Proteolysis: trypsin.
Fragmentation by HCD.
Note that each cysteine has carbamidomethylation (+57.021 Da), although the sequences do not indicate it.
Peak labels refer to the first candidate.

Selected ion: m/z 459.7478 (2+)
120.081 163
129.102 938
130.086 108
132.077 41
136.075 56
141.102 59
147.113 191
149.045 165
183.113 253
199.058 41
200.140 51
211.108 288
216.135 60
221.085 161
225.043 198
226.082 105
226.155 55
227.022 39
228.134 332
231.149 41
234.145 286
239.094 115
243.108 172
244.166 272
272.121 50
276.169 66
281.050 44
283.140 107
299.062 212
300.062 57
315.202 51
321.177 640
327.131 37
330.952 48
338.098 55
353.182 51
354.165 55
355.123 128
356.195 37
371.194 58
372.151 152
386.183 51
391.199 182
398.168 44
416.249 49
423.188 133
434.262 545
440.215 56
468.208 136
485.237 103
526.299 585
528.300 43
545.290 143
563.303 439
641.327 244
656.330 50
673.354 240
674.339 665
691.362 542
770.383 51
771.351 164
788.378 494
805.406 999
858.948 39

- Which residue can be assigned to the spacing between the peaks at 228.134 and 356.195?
  Peak-to-peak difference 128.061; matches glutamine (Q), residue mass 128.059.

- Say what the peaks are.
  147.113 y(1)+, 234.145 y(2)+, 321.177 y(3)+, 434.262 y(4)+, 563.303 y(5)+, 691.362 y(6)+, 805.406 y(7)+, 228.134 b(2)+, 356.195 b(3)+, 485.237 b(4)+, 129.102 y(1)-H2O+, 130.086 y(1)-NH3+, 216.135 y(2)-H2O+, 416.249 y(4)-H2O+, 545.290 y(5)-H2O+, 673.354 y(6)-H2O+, 674.339 y(6)-NH3+, 788.378 y(7)-NH3+, 211.108 b(2)-NH3+, 468.208 b(4)-NH3+, 200.140 a(2)+, 243.108 int. NQ, 353.182 int. QEL-H2O, 371.194 int. QEL, 372.151 int. NQE

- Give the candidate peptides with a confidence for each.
  INQELSSK
Estimated probability: 99%
Lower-ranked matches: none found

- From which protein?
  Matrix extracellular phosphoglycoprotein (MEPE, Q9NQ76), residues 54 to 61.

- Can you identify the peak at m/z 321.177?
  m/z 321.177, ion y(3)+, the last 3 residues (SSK), charge 1+.

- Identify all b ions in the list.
  b2, b3 and b4.

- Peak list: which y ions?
  y1, y2, y3, y4, y5, y6 and y7.